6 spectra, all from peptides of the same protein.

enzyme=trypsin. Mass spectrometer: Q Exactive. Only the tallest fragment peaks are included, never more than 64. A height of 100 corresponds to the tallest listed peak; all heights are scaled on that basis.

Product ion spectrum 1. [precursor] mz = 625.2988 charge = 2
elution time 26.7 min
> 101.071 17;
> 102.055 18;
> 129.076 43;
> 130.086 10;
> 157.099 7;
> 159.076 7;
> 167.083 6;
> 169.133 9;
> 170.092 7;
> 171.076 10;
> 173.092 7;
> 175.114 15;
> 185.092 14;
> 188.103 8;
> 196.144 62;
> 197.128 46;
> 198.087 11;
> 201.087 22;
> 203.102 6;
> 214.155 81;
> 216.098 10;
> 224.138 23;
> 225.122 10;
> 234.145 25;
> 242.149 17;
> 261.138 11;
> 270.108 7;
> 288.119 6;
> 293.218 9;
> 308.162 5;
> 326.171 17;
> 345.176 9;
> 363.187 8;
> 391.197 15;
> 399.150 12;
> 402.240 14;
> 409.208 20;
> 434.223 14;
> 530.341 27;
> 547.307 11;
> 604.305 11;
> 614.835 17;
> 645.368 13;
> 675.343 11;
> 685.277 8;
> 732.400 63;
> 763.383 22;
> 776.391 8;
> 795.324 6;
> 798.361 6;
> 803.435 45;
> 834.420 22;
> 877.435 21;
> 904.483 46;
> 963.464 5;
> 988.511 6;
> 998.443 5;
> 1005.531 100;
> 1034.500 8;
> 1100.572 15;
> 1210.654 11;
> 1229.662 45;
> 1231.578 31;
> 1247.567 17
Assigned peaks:
- y2 +SK, 234.145
- y3 +E, 363.187
- y4 +A, 434.223
- y5 +L, 547.307
- y7 +SE, 763.383
- y8 +A, 834.420
- y9 +E, 963.464
- y10 +A, 1034.500
- b2 +QS, 216.098
- y1-17, 130.086
- y3-18, 345.176
- b2-18, 198.087
- b3-17, 270.108
- b4-17, 399.150
- b7-18, 685.277
- b8-18, 798.361
- b10-18, 998.443
- a1, 101.071
- a2, 188.103
- imm(E), 102.055
Possible peptides:
1) QSAEASELAESK: 0.99
Probable co-eluting peptide: QITTASDNLRK/2 at m/z 623.84, with b2 242.149, y4 530.341, y5 645.368, y6 732.400, y7 803.435, y8 904.483, y9 1005.531, b10 1100.572

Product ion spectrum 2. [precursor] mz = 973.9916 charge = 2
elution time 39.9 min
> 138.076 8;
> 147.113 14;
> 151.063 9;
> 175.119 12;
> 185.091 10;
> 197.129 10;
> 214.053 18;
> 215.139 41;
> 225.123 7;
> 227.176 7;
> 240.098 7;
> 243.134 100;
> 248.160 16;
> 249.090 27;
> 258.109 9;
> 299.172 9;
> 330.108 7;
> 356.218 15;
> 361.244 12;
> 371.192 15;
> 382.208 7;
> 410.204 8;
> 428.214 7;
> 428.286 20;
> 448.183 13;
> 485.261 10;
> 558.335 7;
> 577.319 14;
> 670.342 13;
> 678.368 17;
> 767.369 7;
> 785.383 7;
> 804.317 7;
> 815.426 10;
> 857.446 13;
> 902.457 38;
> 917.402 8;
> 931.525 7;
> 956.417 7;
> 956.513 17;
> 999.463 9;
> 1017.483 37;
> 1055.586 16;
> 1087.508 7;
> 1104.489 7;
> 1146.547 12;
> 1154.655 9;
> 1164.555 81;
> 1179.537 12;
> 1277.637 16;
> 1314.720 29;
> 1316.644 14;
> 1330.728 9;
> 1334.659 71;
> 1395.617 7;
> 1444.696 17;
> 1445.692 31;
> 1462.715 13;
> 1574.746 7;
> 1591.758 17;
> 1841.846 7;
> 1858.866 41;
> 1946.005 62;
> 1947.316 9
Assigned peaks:
- y1 +K, 147.113
- y2 +T, 248.160
- y3 +L, 361.244
- y5 +SE, 577.319
- y6 +T, 678.368
- y7 +H, 815.426
- y8 +S, 902.457
- y9 +D, 1017.483
- y10 +F, 1164.555
- y11 +I, 1277.637
- y12 +G, 1334.659
- y13 +Q, 1462.715
- y14 +E, 1591.758
- b2 +LE, 243.134
- b3 +I, 356.218
- b4 +E, 485.261
- b6 +QG, 670.342
- y10-18, 1146.547
- y12-18, 1316.644
- y13-18, 1444.696
- y13-17, 1445.692
- y14-17, 1574.746
- b2-18, 225.123
- a2, 215.139
- int. EQ-18, 240.098
- int. EQ, 258.109
- int. QGI, 299.172
- int. IEQ, 371.192
- int. IEQG, 428.214
Possible peptides:
1) LEIEQGIFDSHTSELTK: 0.99

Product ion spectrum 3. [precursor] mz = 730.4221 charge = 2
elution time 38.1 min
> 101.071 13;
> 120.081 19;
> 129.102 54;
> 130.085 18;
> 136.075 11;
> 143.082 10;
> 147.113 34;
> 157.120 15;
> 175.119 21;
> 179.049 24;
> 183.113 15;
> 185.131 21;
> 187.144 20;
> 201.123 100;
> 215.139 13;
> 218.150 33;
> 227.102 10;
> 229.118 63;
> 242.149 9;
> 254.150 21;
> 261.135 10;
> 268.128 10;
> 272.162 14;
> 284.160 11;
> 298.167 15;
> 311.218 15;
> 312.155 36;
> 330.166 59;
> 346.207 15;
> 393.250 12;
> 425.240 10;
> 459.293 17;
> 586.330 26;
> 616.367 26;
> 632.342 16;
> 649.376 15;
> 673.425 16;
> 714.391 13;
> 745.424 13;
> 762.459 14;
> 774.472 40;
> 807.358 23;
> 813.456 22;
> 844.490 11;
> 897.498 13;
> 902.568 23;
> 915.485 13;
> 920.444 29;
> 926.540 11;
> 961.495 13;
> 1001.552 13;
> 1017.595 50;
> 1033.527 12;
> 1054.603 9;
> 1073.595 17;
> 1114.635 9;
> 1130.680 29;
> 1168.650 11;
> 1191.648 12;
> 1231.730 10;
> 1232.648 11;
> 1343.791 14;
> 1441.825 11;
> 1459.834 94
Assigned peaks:
- y1 +K, 147.113
- y2 +A, 218.150
- y3 +Q, 346.207
- y4 +L, 459.293
- y6 +TL, 673.425
- y7 +T, 774.472
- y8 +K, 902.568
- y9 +D, 1017.595
- y10 +L, 1130.680
- y11 +T, 1231.730
- y11^2+, 616.367
- b2 +DL, 229.118
- b3 +T, 330.166
- b9, 1001.552
- b10 +L, 1114.635
- y1-18, 129.102
- y1-17, 130.085
- b3-18, 312.155
- b4-18, 425.240
- a2, 201.123
- prec, 1459.834
- int. LT-28, 187.144
- int. LT, 215.139
- int. LQ, 242.149
- imm(Q), 101.071
Possible peptides:
1) DLTLDKTTLLQAK: 0.99

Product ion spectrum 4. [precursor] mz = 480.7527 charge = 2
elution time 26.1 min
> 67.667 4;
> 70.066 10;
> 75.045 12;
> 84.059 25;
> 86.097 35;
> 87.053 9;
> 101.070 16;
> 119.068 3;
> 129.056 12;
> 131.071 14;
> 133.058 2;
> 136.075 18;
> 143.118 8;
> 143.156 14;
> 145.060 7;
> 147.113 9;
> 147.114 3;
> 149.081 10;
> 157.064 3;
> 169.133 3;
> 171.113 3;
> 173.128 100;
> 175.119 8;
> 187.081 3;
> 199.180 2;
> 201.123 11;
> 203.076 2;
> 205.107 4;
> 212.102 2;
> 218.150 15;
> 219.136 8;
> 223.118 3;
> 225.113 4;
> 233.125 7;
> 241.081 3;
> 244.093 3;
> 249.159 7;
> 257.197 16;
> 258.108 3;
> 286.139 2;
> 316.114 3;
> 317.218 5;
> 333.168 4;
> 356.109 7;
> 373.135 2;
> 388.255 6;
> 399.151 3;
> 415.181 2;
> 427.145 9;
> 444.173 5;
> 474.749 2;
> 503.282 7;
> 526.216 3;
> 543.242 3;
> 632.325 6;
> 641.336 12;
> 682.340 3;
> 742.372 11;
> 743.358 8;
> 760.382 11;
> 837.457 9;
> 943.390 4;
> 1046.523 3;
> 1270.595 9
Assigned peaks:
- y1 +K, 147.113
- y2 +A, 218.150
- y3 +V, 317.218
- y4 +A, 388.255
- y5 +D, 503.282
- y6 +E, 632.325
- y7 +Q, 760.382
- b2 +SI, 201.123
- b7, 743.358
- y7-18, 742.372
- a2, 173.128
- int. AV-28, 143.118
- int. AV, 171.113
- int. QE, 258.108
- int. DAV, 286.139
- int. EDA, 316.114
- int. QED, 373.135
- int. EDAV, 415.181
- int. QEDA, 444.173
- imm(L/I), 86.097
- imm(Q), 101.070
Possible peptides:
1) SIQEDAVAK: 0.99

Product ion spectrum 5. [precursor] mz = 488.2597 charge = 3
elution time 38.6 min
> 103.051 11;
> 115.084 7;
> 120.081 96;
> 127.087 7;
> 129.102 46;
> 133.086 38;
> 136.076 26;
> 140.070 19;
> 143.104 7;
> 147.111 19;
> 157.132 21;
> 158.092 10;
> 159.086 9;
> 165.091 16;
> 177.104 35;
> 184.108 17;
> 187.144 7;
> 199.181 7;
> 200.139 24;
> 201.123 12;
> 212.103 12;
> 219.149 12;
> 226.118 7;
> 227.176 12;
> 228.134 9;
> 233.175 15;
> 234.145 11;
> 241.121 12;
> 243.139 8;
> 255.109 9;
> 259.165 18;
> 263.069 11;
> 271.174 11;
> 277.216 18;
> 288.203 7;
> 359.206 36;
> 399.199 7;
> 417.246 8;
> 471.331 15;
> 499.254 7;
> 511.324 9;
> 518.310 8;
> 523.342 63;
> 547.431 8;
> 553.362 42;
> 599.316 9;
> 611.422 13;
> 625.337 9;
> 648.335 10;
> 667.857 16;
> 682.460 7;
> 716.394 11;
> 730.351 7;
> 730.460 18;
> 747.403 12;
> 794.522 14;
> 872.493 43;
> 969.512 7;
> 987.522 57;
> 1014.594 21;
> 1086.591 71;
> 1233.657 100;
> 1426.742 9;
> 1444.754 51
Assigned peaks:
- y3 +LER, 417.246
- y6 +VEA, 716.394
- y7 +R, 872.493
- y8 +D, 987.522
- y9 +V, 1086.591
- y10 +F, 1233.657
- y11^2+ +T, 667.857
- y1-17, 158.092
- y5-18, 599.316
- y8-18, 969.512
- b2-18, 212.103
- b6-17, 730.351
- imm(F), 120.081
Possible peptides:
1) QTFVDRVEALER: 0.98

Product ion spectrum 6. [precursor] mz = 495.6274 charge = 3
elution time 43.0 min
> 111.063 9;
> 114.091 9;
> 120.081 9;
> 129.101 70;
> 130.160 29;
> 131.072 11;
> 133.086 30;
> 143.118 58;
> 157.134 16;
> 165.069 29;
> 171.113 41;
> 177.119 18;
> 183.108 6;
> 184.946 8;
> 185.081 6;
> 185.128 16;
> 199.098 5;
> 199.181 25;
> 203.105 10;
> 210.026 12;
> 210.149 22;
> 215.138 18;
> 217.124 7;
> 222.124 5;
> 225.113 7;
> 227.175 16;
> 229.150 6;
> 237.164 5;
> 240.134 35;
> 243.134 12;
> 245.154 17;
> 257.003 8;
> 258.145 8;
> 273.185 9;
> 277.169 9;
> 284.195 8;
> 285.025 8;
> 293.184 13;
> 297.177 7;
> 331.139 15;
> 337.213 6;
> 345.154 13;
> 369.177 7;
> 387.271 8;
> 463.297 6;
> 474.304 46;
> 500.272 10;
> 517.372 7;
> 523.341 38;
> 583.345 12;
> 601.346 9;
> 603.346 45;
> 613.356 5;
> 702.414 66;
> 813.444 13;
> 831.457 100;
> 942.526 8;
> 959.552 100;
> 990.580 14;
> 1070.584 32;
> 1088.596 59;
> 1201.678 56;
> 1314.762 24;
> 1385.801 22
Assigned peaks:
- y3 +LVR, 387.271
- y4 +S, 474.304
- y5 +E, 603.346
- y6 +V, 702.414
- y7 +E, 831.457
- y8 +K, 959.552
- y9 +E, 1088.596
- y10 +L, 1201.678
- y10^2+, 601.346
- y11 +I, 1314.762
- y12 +A, 1385.801
- b2 +VA, 171.113
- b3 +I, 284.195
- y7-18, 813.444
- y8-17, 942.526
- y9-18, 1070.584
- a2, 143.118
- int. AI-28, 157.134
- int. AI, 185.128
- int. IL-28, 199.181
- int. LE-28, 215.138
- int. IL, 227.175
- int. EK-18, 240.134
- int. LE, 243.134
- int. EK, 258.145
- int. LEKE, 500.272
Possible peptides:
1) VAILEKEVESLVR: 0.99

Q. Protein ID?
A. Uncharacterized protein (LOC112288657, A0A2K1JV93, Physcomitrium patens).

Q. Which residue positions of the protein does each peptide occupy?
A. VAILEKEVESLVR (315-327), DLTLDKTTLLQAK (418-430), QTFVDRVEALER (536-547), SIQEDAVAK (728-736), QSAEASELAESK (757-768), LEIEQGIFDSHTSELTK (843-859).

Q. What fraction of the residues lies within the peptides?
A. Sequence coverage is 7% (76 of 1029 residues).